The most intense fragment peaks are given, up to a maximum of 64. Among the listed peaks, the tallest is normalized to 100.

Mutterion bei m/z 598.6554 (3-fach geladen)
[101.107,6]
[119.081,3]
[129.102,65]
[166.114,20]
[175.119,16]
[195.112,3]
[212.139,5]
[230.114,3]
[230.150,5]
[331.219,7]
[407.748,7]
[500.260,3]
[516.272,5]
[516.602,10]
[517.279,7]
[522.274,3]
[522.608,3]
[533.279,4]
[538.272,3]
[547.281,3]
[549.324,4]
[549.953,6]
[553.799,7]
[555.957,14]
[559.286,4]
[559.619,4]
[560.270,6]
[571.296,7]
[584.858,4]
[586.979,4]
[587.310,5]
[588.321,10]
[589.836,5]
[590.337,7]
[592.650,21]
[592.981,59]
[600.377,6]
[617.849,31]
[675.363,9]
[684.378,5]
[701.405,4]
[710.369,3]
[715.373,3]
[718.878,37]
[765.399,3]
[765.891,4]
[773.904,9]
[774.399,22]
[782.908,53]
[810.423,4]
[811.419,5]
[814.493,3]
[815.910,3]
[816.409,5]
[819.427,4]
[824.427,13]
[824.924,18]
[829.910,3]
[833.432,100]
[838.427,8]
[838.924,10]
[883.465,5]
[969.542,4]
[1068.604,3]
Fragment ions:
y1 +R	175.119
y2 +R	331.219
y2²⁺	166.114
y4 +GE	517.279
y5 +A	588.321
y6 +I	701.405
y7 +L	814.493
y7²⁺	407.748
y9²⁺ +YE	553.799
y10²⁺ +K	617.849
y11²⁺ +D	675.363
y12²⁺ +S	718.878
y13²⁺ +Q	782.908
y13³⁺	522.274
y14²⁺ +T	833.432
y14³⁺	555.957
b2 +KT	230.150
b5 +QSD	560.270
b9²⁺	547.281
b14²⁺	810.423
y4-NH3	500.260
y5-NH3	571.296
y6-NH3	684.378
y12-NH3²⁺	710.369
y13-H2O²⁺	773.904
y13-NH3²⁺	774.399
y14-H2O²⁺	824.427
y14-NH3²⁺	824.924
b2-H2O	212.139
b9-H2O²⁺	538.272
a1	101.107
prec-H2O³⁺	592.650
prec-NH3³⁺	592.981
TQ internal	230.114
y13³⁺ M+1	522.608
Best match: KTQSDKYELIAGERR, 0.99
Modified residues: none; Calculated mass: 1792.9432 Da; Precursor mass error: +0.7 ppm; Matched intensity: 73%; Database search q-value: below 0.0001; Protein: ParB-like partition protein (Amuc_0133, B2ULT3); Location: 76-90; Neutral mass: 1792.944 Da

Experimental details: The sample was prepared from Akkermansia muciniphila ATCC BAA-835. Conditions of this sample: strain: MucT (ATCC BAA-835); material: cells; medium: basal medium; treatment: vehicle control; time: 21 h. The sample was digested using trypsin. Mass spectrometer Orbitrap Exploris 480, fragmentation HCD.